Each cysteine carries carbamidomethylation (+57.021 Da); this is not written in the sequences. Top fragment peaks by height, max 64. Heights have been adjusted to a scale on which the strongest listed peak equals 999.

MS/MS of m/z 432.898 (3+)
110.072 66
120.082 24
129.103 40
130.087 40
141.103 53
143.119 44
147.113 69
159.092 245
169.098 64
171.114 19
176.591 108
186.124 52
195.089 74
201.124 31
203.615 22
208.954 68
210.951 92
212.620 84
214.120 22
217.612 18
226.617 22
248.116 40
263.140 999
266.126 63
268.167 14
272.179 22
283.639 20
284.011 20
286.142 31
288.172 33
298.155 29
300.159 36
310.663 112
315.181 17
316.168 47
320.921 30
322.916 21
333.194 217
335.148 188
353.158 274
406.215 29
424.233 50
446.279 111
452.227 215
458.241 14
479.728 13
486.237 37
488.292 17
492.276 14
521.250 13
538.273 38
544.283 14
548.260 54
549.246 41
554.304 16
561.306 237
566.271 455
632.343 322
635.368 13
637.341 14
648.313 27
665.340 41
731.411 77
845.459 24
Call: HGASVNVADLWK (prob. 0.99)
Mods: none
Chemical formula: C58H89N17O17
Calculated monoisotopic mass: 1295.6622 Da
Bonds covered: 10 of 11
Protein match: Poly [ADP-ribose] polymerase tankyrase-1 (TNKS, O95271)
Protein positions: 739-750
Species: Homo sapiens
Order taken from the database: H1-G2
Assignments: 147.113 = y1, 333.194 = y2, 446.279 = y3, 561.306 = y4, 632.343 = y5, 731.411 = y6, 845.459 = y7, 195.089 = b2, 266.126 = b3, 353.158 = b4, 452.227 = b5, 226.617 = b5 2+, 566.271 = b6, 283.639 = b6 2+, 665.340 = b7, 129.103 = y1-H2O, 130.087 = y1-NH3, 315.181 = y2-H2O, 316.168 = y2-NH3, 544.283 = y4-NH3, 248.116 = b3-H2O, 335.148 = b4-H2O, 217.612 = b5-H2O 2+, 548.260 = b6-H2O, 549.246 = b6-NH3, 648.313 = b7-NH3, 424.233 = a5, 538.273 = a6, 637.341 = a7, 143.119 = internal VA-CO, 171.114 = internal VA, 186.124 = internal VN-CO, 214.120 = internal VN, 286.142 = internal VAD, 300.159 = internal ADL, 486.237 = internal ADLW, 110.072 = immonium H, 159.092 = immonium W

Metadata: The sample derives from Homo sapiens. Digested with trypsin. Ion dissociation was performed by HCD.